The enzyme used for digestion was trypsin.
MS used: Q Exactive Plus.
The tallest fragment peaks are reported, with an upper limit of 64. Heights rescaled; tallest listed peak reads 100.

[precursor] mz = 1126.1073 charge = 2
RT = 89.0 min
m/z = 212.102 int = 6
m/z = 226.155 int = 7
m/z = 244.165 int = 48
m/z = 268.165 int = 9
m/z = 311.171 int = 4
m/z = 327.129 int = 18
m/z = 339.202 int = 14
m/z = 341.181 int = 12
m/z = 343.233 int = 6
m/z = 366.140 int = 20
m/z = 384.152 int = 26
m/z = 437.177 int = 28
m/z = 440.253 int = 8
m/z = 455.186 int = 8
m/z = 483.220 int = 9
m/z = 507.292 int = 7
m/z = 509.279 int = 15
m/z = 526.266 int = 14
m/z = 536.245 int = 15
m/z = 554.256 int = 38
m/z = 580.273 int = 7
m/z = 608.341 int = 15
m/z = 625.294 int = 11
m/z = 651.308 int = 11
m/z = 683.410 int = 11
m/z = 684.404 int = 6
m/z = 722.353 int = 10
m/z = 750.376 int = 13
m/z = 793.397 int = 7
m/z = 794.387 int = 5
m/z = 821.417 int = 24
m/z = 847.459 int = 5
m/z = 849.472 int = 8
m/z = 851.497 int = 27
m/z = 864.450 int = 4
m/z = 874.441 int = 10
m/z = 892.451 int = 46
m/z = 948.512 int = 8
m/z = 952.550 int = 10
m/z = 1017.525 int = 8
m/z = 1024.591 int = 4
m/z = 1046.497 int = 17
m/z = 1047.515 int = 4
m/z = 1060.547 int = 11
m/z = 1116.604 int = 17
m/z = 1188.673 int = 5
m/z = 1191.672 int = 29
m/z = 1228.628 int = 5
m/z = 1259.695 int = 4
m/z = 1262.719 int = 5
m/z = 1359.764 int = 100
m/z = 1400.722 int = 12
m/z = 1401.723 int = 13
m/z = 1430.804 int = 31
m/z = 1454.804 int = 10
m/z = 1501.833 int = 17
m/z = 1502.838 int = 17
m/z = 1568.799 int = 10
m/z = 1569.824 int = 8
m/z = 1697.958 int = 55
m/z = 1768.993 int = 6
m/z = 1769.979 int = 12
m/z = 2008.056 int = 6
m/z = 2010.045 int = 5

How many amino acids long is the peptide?
It contains 26 residues.

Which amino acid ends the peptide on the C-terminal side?
Lysine [K].

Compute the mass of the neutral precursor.
Applying (m/z − 1.00728) × 2 yields 2250.200 Da.

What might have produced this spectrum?
GPGGDVAPVAAPAPAATPAPTAAVPK
Confidence: very strong

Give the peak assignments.
1359.764: y15
1697.958: y19
244.165: y2
892.451: b11
554.256: b7
1430.804: y16
1191.672: y13
851.497: y9
384.152: b5
821.417: b10
366.140: b5-H2O
327.129: internal PGGD
1502.838: y17 iso1
1501.833: y17
536.245: b7-H2O
339.202: internal APVA
750.376: b9
1401.723: b17 iso1
341.181: internal PAAT
1400.722: b17
651.308: b8
1060.547: b13
683.410: y7
1568.799: b19
874.441: b11-H2O
952.550: y10
268.165: internal VAP
483.220: b6
849.472: y19++
440.253: internal PTAAV
507.292: internal PVAAPA
226.155: y2-H2O
2008.056: b24
1768.993: y20
343.233: y3
212.102: b3
1228.628: b15
1262.719: y14
311.171: internal AAPA
864.450: a11